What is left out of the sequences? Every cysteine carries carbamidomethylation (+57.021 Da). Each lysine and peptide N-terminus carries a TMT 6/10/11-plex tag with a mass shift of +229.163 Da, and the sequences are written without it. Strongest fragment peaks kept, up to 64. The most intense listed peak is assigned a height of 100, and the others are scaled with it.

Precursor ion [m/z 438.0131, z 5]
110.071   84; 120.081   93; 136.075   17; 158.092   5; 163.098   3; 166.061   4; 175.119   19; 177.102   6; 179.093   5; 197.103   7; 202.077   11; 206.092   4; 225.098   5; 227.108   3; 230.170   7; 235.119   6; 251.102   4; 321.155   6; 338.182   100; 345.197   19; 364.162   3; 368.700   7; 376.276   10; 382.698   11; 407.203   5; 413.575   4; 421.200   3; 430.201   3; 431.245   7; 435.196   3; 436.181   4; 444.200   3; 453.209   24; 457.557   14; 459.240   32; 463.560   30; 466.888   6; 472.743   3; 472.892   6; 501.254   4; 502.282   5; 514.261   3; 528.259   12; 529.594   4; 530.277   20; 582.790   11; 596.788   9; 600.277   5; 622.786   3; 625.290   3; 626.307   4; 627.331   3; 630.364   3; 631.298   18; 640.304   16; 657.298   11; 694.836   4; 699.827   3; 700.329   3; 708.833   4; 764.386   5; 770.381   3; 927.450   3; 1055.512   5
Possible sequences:
1. DNAPHYQHSHIGFN(deam)YR - 0.99
Modifications: deamidation on N14
Calculated mass: 2185.0292 Da
Explained intensity: 79%
Bonds covered: 15 of 15
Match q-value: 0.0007
Source protein: GDP-perosamine synthase (EU348_05020, A0A411DJP1)
Measured neutral mass: 2185.029 Da
What each peak is: 338.182 = y2+, 120.081 = Imm-F, 110.071 = Imm-H, 459.240 = b2+, 453.209 = y3+, 530.277 = b3+, 345.197 = b1+, 175.119 = y1+, 631.298 = b9-H2O++, 136.075 = Imm-Y, 640.304 = b9++, 528.259 = b7++, 382.698 = b5++, 657.298 = y5+, 596.788 = b8++, 230.170 = intact tag, 431.245 = a2+, 197.103 = int(HS-CO), 235.119 = int(PH), 321.155 = y2-NH3+, 472.892 = b10+++, 502.282 = a3+, 225.098 = int(HS), 764.386 = b5+, 600.277 = y4+, 158.092 = y1-NH3+, 1055.512 = b7+, 529.594 = b12+++, 436.181 = y3-NH3+, 708.833 = b10++, 700.329 = b10-H2O++ isotope, 927.450 = b6+, 699.827 = b10-H2O++, 227.108 = y3++, 770.381 = y6+, 627.331 = b4+, 435.196 = y3-H2O+

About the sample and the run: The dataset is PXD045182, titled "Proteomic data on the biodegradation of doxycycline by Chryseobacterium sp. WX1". Organism(s): Chryseobacterium sp. P567. Experimental condition: strain: WX1; material: cells; time: 24 h; medium: doxycycline degradation medium. Enzyme used for proteolysis: trypsin. Recorded with HCD fragmentation (instrument: Orbitrap Exploris 480).